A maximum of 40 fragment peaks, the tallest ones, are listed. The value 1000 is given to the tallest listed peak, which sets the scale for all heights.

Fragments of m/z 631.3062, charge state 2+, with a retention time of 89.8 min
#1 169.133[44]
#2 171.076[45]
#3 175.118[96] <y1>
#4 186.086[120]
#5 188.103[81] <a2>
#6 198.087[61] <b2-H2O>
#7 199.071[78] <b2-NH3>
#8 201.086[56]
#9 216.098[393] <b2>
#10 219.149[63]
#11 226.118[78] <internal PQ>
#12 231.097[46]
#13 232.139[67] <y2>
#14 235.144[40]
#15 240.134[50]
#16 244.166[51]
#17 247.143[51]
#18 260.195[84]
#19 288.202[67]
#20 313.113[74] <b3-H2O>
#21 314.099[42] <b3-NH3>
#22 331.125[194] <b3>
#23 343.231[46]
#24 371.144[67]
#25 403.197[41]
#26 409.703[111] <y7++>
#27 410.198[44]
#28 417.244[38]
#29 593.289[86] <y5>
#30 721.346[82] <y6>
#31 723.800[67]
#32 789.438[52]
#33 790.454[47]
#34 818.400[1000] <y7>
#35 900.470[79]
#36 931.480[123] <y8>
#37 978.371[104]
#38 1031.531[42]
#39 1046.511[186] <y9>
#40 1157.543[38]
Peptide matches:
* NTDLPQMMVGR: high
Modified residues: none
Calculated mass: 1260.5955 Da
Error: +1.9 ppm
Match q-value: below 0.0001
Organism: Aquifex aeolicus

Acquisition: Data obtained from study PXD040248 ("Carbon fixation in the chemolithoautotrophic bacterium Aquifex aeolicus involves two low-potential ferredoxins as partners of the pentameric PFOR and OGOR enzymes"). Sampled organism(s): Aquifex aeolicus. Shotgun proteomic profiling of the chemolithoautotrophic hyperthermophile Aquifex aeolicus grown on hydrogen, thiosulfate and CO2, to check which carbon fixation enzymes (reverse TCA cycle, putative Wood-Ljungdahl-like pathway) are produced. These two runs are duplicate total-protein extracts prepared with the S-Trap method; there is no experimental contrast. Experimental condition: strain: VF5; material: cells; medium: SME mineral medium with thiosulfate under H2/CO2; time: late exponential phase; extract: total protein extract (5% SDS), S-Trap digestion. Protein digestion was performed with trypsin. For these measurements the instrument was Q Exactive and fragmentation was done by HCD.